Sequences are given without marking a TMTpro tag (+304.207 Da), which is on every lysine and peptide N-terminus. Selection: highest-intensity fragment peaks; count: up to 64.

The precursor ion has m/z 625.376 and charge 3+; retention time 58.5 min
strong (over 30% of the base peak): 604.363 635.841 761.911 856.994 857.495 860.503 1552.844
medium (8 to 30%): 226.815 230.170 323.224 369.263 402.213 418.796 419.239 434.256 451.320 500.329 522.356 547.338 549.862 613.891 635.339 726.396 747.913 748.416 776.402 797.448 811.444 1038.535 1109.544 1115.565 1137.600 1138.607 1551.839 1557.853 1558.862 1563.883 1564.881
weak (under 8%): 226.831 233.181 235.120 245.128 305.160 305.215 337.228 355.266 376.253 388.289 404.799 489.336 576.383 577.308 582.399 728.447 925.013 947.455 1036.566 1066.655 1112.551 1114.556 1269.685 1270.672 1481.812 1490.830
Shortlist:
  KVYVQAGTPFR (almost certain)
Mods: only the fixed ones
Molecular formula: C75[13C]14H142N18[15N]4O21
Theoretical neutral mass: 1873.1071 Da
Matched intensity: 18%
Cleavages seen: 7 of 10
Order not fixed by the main ion series: G7-T8, P9-R11
Interpreted peaks: 419.239 = y3 | 577.308 = y5 | 776.402 = y7 | 1038.535 = y9 | 1137.600 = y10 | 369.263 = b1^2 | 418.796 = b2^2 | 500.329 = b3^2 | 549.862 = b4^2 | 613.891 = b5^2 | 728.447 = b8^2 | 305.160 = y2-NH3 | 402.213 = y3-NH3 | 305.215 = intact tag | 1138.607 = y10 M+1

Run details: Proteolytic enzyme: trypsin. Spectrometer: Orbitrap Fusion Lumos.